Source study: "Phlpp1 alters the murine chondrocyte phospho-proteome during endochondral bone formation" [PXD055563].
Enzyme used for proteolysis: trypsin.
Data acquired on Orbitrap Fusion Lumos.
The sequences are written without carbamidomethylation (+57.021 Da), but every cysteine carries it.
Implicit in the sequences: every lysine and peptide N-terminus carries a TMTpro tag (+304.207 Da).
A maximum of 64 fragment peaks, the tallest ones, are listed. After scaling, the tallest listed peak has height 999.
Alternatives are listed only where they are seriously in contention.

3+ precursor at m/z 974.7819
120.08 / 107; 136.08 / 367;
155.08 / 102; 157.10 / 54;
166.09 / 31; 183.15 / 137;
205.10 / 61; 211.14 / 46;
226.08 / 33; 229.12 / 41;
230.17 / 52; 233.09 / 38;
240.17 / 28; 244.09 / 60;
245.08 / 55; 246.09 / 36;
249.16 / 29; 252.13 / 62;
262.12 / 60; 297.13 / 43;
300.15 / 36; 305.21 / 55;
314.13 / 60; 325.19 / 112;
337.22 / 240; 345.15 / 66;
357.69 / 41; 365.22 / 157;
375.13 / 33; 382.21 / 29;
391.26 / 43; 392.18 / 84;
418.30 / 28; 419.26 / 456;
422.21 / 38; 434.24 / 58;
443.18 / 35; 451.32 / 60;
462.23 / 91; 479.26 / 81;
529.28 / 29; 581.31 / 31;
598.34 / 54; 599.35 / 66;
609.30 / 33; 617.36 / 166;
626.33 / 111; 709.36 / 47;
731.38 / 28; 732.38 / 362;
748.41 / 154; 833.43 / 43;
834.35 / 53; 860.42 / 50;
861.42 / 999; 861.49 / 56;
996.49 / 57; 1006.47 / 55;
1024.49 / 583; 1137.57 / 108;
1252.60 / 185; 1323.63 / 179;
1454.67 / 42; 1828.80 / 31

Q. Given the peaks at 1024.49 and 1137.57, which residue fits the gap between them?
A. The match is leucine or isoleucine (L/I): gap 113.08, residue mass 113.08.

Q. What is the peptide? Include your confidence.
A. NPTDEYLDAMMNEAPGPINFTMF
How sure: 0.99

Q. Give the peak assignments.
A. {"imm. F": 120.08, "imm. Y": 136.08, "int PG": 155.08, "y_1": 166.09, "int PI-CO": 183.15, "int TM-CO": 205.10, "int PI": 211.14, "int NE-H2O": 226.08, "int LD": 229.12, "int TM": 233.09, "int NE": 244.09, "int DE": 245.08, "int MN": 246.09, "int PGP": 252.13, "int NF": 262.12, "y_2": 297.13, "int LDA": 300.15, "whole tag": 305.21, "int PIN": 325.19, "int PGPI": 365.22, "int MNE": 375.13, "int GPIN": 382.21, "a_1": 391.26, "int YLD": 392.18, "b_1": 419.26, "int PTDE": 443.18, "int PGPIN": 479.26, "b_3-H2O": 599.35, "b_3": 617.36, "int PGPINF": 626.33, "b_4": 732.38, "a_5": 833.43, "b_5": 861.42, "a_6": 996.49, "b_6-H2O": 1006.47, "b_6": 1024.49, "b_7": 1137.57, "b_8": 1252.60, "b_9": 1323.63, "b_10": 1454.67, "b_13": 1828.80}

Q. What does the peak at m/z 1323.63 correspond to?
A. That peak, m/z 1323.63, is b_9: the first 9 residues (NPTDEYLDA), charge 1+.

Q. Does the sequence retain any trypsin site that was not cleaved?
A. Missed cleavages: none.